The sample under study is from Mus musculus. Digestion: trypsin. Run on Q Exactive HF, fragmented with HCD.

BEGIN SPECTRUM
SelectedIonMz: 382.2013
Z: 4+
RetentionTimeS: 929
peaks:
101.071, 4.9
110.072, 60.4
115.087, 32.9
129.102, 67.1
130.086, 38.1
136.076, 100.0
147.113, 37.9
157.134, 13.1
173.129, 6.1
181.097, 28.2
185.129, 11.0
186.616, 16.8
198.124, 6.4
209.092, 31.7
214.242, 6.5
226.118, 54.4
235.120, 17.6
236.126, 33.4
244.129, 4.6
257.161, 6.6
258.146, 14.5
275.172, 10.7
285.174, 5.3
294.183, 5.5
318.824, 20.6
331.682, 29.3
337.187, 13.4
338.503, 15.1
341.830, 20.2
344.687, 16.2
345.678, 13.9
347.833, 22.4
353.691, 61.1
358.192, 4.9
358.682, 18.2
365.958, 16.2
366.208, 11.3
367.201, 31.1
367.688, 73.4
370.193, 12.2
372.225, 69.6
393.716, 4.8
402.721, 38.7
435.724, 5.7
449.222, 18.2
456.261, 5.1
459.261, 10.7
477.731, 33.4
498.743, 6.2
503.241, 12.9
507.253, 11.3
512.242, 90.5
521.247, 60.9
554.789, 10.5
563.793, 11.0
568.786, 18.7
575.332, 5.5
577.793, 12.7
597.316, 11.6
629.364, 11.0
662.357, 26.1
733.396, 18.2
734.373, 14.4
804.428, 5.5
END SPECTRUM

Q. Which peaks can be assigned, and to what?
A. 147.11 is y1, 275.17 is y2, 372.23 is y3, 186.62 is y3 2+, 629.36 is y6, 597.32 is b5, 734.37 is b6, 367.69 is b6 2+, 449.22 is b7 2+, 477.73 is b8 2+, 318.82 is b8 3+, 521.25 is b9 2+, 347.83 is b9 3+, 577.79 is b10 2+, 129.10 is y1-H2O, 130.09 is y1-NH3, 257.16 is y2-H2O, 258.15 is y2-NH3, 507.25 is y9-NH3 2+, 358.68 is b6-H2O 2+, 512.24 is b9-H2O 2+, 568.79 is b10-H2O 2+, 198.12 is PQ-CO internal, 226.12 is PQ internal, 101.07 is imm. Q, 110.07 is imm. H, 136.08 is imm. Y

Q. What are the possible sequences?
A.
* HTRTTHYGSLPQK [secure, 99%]

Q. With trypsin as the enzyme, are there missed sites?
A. The missed-cleavage count is 1, with no cut after R3.

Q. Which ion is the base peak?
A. m/z 136.076 is labelled imm. Y, which refers to the immonium ion of tyrosine.